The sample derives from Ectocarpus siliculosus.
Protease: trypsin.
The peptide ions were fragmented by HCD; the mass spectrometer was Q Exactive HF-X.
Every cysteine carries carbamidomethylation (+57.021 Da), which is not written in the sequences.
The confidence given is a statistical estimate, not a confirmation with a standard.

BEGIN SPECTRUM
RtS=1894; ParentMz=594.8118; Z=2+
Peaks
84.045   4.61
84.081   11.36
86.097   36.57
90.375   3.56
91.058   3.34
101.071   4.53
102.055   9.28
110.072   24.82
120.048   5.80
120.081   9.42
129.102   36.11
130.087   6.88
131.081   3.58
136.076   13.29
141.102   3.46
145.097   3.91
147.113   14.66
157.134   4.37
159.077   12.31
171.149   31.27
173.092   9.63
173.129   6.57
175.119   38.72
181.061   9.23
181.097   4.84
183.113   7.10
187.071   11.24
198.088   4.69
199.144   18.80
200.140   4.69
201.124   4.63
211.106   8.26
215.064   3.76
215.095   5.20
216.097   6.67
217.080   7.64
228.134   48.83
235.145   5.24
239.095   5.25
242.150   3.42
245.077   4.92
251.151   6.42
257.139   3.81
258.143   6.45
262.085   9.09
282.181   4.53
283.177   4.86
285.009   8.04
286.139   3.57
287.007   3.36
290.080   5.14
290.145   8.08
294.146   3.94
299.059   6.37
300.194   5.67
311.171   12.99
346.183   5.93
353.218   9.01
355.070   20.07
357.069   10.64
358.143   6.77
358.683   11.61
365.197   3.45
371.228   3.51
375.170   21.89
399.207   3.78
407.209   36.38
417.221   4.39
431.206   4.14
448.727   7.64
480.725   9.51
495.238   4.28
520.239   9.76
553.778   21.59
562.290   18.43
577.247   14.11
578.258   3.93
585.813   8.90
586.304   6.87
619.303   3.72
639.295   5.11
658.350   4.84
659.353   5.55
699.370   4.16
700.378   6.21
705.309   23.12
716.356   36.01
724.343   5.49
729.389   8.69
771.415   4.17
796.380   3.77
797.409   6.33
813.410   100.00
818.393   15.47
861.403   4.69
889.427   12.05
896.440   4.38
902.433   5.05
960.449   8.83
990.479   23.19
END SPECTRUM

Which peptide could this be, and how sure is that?
VVTAIQCAGNR
Conf.: very strong, 99%

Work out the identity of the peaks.
- Q-NH3 immonium, 84.045
- L/I immonium, 86.097
- Q immonium, 101.071
- a(2)+, 171.149
- y(1)+, 175.119
- b(2)+, 199.144
- b(3)-H2O+, 282.181
- b(3)+, 300.194
- y(3)+, 346.183
- b(4)-H2O+, 353.218
- b(4)+, 371.228
- y(4)-H2O+, 399.207
- y(4)+, 417.221
- y(5)+, 577.247
- precursor-NH3++, 586.304
- y(6)+, 705.309
- y(7)+, 818.393
- y(8)+, 889.427
- y(9)+, 990.479
Probably co-isolated: LNM(ox)PPVTEDR/2 at m/z 594.29, with b(2)+ 228.134, y(2)+ 290.145, b(3)+ 375.170, y(4)+ 520.239, y(5)+ 619.303, y(6)+ 716.356, y(7)+ 813.410, y(8)+ 960.449